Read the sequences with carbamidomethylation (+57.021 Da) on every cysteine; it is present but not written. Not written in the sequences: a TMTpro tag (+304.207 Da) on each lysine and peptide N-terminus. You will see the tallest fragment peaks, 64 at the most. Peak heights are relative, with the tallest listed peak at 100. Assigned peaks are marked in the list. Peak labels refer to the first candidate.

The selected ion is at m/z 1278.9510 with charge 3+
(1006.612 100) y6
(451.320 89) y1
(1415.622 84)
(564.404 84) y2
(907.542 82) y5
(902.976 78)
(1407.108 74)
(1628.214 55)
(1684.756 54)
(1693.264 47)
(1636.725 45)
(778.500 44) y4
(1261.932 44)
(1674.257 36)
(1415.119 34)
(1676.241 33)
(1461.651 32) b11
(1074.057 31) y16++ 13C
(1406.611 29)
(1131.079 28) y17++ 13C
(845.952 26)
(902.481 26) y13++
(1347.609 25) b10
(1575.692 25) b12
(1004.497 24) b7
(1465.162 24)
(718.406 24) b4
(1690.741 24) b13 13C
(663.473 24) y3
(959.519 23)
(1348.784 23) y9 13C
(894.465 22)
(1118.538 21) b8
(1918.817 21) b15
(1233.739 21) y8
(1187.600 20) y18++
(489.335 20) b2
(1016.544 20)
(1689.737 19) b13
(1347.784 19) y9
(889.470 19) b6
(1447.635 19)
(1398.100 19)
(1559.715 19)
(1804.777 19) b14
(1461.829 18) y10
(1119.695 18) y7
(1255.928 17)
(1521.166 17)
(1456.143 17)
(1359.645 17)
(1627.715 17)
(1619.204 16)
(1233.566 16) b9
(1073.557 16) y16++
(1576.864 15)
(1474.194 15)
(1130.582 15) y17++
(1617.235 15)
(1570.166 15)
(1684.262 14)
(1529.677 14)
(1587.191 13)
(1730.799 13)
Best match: AINDGNDNDNNNNN(+0.98)NINNNNNNIVEDVLK (35%); AINDGNDNDNNNNNN(+0.98)INNNNNNIVEDVLK (25%); AINDGNDNDNNNNNNINNN(+0.98)NNNIVEDVLK (15%); AINDGNDNDNNNN(+0.98)NNINNNNNNIVEDVLK (10%)
The doubt is over which residue is modified.
From protein: 26S proteasome regulatory subunit RPN2, putative (PF3D7_1466300, Q8IKH3); Protein positions: 414-442; Protein's organism: Plasmodium falciparum; Measured neutral mass: 3833.831 Da

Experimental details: Source organism: Plasmodium falciparum 3D7. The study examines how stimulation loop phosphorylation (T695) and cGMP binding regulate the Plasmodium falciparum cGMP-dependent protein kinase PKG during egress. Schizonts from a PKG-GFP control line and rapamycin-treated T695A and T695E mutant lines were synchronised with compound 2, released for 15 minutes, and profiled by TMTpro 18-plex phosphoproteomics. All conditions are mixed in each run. Sample conditions: strain: 3D7; material: schizonts; treatment: compound 2 for 2 h then washout for 15 min; extract: phosphopeptides (SMOAC TiO2 and Fe-NTA), high pH reversed-phase fraction; tmt mix: PKG-GFP control, pkg T695A and pkg T695E lines (rapamycin treated), 3 biological x 2 technical replicates; fraction: 4. Protease for the digest: trypsin. Tandem mass spectra were obtained on Orbitrap Eclipse by means of CID fragmentation.